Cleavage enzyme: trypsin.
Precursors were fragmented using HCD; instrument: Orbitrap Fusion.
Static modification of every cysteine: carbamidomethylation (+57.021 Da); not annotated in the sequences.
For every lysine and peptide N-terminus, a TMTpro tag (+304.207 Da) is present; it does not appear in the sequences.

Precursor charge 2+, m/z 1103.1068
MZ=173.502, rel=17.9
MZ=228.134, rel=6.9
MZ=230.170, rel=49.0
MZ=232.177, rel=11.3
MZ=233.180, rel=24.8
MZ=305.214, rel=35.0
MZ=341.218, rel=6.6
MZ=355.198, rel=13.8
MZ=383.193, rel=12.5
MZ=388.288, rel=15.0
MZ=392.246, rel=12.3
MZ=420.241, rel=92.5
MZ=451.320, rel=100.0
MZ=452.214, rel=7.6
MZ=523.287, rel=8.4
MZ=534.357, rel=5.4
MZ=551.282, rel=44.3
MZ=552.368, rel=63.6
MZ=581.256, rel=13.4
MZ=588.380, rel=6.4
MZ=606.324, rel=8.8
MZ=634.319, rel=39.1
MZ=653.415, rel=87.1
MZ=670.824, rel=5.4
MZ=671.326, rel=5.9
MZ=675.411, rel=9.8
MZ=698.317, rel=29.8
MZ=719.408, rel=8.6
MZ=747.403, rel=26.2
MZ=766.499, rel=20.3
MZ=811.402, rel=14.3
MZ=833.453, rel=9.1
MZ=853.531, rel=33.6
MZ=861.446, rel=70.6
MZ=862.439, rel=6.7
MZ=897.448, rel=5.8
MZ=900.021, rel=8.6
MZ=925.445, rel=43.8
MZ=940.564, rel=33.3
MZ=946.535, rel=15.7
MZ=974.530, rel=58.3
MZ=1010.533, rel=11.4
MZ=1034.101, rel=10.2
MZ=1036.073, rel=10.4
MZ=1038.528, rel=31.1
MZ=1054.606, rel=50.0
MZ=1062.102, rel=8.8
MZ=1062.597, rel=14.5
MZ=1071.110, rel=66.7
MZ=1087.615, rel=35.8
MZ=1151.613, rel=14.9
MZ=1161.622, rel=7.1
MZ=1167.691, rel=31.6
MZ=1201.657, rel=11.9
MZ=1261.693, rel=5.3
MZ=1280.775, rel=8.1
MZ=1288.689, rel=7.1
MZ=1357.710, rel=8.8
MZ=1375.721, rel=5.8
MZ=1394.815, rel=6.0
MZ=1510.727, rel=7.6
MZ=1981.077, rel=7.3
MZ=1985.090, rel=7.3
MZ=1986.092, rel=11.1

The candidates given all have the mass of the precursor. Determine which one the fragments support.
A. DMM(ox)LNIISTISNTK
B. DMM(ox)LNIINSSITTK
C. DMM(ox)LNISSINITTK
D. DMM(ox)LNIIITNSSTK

Choice B (DMM(ox)LNIINSSITTK). The counts of b and y ions that match are 13 for A, 17 for B, 13 for C and 13 for D.

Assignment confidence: very high
Fragment ions: y1 (451.320), b1 (420.241), y3 (653.415), b5-CH4SO (861.446), parent-CH4SO 2+ (1071.110), y2 (552.368), b6-CH4SO (974.530), y7 (1054.606), b2 (551.282), b5 (925.445), b3-CH4SO (634.319), b7-CH4SO (1087.615), tag ion (305.214), y5 (853.531), y6 (940.564), y8 (1167.691), b6 (1038.528), b3 (698.317), b4-CH4SO (747.403), y4 (766.499), b7 (1151.613), b4 (811.402), a1 (392.246), b8-CH4SO (1201.657), a6 (1010.533), a2 (523.287), y9 (1280.775), b9-CH4SO (1288.689), int LN (228.134), int LNI (341.218), y10 (1394.815), a5 (897.448), b10-CH4SO (1375.721), y2-H2O (534.357)